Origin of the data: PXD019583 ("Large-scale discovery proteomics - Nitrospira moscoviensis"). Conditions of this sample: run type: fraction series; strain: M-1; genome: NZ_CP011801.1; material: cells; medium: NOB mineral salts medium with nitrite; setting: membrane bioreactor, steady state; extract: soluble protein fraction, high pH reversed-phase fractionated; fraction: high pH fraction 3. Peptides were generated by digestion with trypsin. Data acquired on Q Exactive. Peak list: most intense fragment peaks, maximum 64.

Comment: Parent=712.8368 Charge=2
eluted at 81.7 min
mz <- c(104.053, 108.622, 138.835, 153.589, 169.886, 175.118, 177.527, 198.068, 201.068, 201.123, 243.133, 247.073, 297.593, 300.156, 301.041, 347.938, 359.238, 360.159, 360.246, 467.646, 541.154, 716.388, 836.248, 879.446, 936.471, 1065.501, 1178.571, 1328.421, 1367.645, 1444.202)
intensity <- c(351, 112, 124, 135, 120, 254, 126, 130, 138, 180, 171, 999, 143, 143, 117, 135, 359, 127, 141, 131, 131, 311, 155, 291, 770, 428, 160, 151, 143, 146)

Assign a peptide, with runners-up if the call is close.
MDIEGYELDALR (almost certain, 99%)

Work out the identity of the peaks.
imm M at 104.05; y1 at 175.12; int(IE) at 243.13; b2 at 247.07; y3 at 359.24; b3 at 360.16; y6 at 716.39; y7 at 879.45; y8 at 936.47

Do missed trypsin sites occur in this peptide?
Zero missed sites.

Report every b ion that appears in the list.
b2 and b3.

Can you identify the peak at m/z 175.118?
Assignment for m/z 175.118: y1, i.e. the last residue (R), charge 1+.

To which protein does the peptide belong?
Methyltransferase FkbM domain-containing protein (NITMOv2_3503, A0A0K2GG09), residues 166 to 177.